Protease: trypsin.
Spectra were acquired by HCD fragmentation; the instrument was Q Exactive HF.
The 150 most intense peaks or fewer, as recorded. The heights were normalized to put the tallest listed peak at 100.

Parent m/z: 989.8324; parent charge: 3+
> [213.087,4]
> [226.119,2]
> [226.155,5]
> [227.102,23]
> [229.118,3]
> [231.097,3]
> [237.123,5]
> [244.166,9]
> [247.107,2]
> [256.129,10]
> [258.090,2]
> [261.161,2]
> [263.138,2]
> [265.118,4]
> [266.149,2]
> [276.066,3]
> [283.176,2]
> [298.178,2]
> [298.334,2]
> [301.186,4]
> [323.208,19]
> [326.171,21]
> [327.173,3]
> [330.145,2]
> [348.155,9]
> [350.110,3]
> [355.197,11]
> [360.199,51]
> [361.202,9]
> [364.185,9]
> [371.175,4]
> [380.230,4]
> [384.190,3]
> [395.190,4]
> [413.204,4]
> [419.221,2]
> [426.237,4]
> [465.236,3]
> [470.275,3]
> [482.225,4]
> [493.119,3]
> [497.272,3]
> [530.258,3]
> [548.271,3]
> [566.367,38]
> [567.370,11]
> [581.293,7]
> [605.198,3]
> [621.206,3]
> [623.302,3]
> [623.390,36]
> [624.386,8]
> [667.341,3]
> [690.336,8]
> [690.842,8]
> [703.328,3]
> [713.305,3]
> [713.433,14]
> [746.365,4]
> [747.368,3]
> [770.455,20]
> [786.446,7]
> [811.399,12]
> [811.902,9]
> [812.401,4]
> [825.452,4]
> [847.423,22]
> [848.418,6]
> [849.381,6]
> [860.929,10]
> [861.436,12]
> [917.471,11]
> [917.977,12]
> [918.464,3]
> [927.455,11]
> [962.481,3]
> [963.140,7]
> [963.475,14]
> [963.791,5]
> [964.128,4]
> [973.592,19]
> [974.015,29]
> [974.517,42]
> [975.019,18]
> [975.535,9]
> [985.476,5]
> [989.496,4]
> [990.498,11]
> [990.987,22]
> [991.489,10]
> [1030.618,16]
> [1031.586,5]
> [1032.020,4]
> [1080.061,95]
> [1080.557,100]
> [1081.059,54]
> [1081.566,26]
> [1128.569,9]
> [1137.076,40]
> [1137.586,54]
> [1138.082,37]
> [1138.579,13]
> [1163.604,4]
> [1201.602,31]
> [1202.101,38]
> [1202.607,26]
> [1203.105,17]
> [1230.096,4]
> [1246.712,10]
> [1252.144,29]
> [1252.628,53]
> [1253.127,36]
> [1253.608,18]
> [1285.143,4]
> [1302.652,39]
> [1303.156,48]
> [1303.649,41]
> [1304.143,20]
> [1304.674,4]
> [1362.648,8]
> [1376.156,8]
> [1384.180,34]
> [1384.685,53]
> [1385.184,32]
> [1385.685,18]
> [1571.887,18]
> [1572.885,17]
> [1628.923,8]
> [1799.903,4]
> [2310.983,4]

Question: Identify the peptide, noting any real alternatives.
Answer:
#1 TVYTTENPDLLVLEFRNDTSALDGQR (very high)

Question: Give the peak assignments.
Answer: 360.199: y3, 746.365: y7, 847.423: y8, 690.336: y12++, 811.399: y14++, 860.929: y15++, 917.471: y16++, 974.015: y17++, 1080.061: y19++, 1137.076: y20++, 1201.602: y21++, 1252.144: y22++, 1302.652: y23++, 1384.180: y24++, 364.185: b3, 465.236: b4, 1362.648: y12-NH3, 1128.569: y20-NH3++, 548.271: b5-H2O, 213.087: int. PD, 229.118: int. DL, 231.097: int. TE, 237.123: int. YT-CO, 247.107: int. YT-H2O, 263.138: int. VY, 265.118: int. YT, 326.171: int. PDL, 327.173: int. PDL isotope, 361.202: y3 isotope, 690.842: y12++ isotope, 747.368: y7 isotope, 811.902: y14++ isotope, 812.401: y14++ 2nd isotope, 861.436: y15++ isotope, 917.977: y16++ isotope, 974.517: y17++ isotope, 975.019: y17++ 2nd isotope, 1080.557: y19++ isotope, 1081.059: y19++ 2nd isotope, 1081.566: y19++ 3rd isotope, 1137.586: y20++ isotope, 1138.082: y20++ 2nd isotope, 1138.579: y20++ 3rd isotope, 1202.101: y21++ isotope, 1202.607: y21++ 2nd isotope, 1203.105: y21++ 3rd isotope, 1303.156: y23++ isotope, 1303.649: y23++ 2nd isotope, 1304.143: y23++ 3rd isotope, 1384.685: y24++ isotope, 1385.184: y24++ 2nd isotope, 1385.685: y24++ 3rd isotope

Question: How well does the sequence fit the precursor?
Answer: Against the calculated m/z of 989.8280, the error is +4.5 ppm.

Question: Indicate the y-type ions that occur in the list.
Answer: y3, y7, y8, y12, y14, y15, y16, y17, y19, y20, y21, y22, y23 and y24.

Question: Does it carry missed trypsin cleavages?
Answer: 1; cleavage was missed after R16.

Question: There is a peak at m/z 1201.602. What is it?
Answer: m/z 1201.602 is labelled y21++, which refers to the last 21 residues (ENPDLLVLEFRNDTSALDGQR), charge 2+.